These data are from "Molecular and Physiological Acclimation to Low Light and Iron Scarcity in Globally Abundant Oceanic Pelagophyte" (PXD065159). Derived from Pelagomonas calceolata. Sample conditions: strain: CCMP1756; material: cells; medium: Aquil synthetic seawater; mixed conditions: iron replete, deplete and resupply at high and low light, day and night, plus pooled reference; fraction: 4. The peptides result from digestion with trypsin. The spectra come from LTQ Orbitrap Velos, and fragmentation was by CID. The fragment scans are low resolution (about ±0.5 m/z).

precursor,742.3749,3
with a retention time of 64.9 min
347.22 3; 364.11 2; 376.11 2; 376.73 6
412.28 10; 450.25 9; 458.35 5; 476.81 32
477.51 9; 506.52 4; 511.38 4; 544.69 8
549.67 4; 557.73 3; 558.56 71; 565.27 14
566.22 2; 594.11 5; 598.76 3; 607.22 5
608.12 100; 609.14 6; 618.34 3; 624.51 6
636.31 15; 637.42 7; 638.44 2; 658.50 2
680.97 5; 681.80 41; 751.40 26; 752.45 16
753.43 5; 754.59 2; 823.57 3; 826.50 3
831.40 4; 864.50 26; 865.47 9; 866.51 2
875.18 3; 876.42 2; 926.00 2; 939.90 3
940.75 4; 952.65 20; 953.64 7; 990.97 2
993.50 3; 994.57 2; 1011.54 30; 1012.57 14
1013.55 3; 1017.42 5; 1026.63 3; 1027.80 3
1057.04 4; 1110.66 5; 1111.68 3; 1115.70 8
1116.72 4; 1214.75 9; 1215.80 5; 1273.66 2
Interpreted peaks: no assignments
Leading candidate: none found
Observed mass: 2224.103 Da